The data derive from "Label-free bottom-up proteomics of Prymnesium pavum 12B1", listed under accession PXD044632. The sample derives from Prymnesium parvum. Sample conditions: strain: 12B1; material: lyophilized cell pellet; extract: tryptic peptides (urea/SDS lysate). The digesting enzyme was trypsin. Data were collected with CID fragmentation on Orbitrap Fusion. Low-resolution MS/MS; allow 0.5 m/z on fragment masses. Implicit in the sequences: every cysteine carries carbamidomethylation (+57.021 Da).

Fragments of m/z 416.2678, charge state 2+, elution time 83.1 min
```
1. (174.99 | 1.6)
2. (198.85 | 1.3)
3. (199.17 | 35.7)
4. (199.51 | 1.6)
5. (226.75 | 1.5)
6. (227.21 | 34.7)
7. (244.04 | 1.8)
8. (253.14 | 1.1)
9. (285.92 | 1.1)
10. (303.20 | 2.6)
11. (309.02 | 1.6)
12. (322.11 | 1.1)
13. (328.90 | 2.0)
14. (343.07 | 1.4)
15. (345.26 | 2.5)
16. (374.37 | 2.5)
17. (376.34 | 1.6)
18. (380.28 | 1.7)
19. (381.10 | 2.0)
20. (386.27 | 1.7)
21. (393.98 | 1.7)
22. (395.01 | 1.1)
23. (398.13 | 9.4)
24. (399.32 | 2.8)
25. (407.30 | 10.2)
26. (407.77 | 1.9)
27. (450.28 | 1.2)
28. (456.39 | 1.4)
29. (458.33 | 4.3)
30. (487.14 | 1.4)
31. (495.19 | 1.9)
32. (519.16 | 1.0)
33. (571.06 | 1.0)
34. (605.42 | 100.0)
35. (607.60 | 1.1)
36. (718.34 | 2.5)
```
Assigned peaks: 199.17 a2; 227.21 b2; 303.20 y5^2; 345.26 y3; 374.37 b3; 407.30 p-H2O^2; 458.33 y4; 605.42 y5; 718.34 y6
Candidates:
- LLFLTPK [98%]
PTMs: none | Elemental formula: C42H70N8O9 | Calculated monoisotopic mass: 830.5266 Da | Precursor error: -6.6 ppm | Cleavages seen: 4 of 6 | Protein: Phospholipid/glycerol acyltransferase domain-containing protein (AB1Y20_009059, A0AB34JZN5) | Measured neutral mass: 830.521 Da | Order taken from the database: T5-K7